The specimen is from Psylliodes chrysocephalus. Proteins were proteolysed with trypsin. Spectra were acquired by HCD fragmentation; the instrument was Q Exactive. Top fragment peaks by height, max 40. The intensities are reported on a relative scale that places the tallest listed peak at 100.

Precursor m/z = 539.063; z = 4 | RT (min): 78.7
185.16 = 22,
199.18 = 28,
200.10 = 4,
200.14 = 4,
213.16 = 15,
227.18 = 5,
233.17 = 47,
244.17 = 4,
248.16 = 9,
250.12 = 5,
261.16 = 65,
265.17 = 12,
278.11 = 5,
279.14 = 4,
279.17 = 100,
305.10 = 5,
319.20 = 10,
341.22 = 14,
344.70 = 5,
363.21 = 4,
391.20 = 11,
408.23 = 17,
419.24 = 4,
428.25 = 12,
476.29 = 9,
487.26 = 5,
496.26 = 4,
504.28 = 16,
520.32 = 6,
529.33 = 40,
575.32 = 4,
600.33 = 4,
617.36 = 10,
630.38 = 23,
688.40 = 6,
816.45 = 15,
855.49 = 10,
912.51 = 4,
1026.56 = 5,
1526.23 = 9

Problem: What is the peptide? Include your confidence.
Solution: LLNYLAQVLVNGPQTPLATK [99%]

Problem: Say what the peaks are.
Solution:
199.18: a(2)
227.18: b(2)
248.16: y(2)
265.17: y(5)^2
319.20: y(3)
341.22: b(3)
391.20: int LNY
419.24: y(8)-H2O^2
428.25: y(8)^2
476.29: a(4)
487.26: b(4)-NH3
504.28: b(4)
529.33: y(5)
617.36: b(5)
630.38: y(6)
688.40: b(6)
816.45: b(7)
855.49: y(8)
912.51: y(9)
1026.56: y(10)

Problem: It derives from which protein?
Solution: Pyruvate carboxylase (PSYICH_LOCUS11609, A0A9P0CYZ9), residues 494 to 513.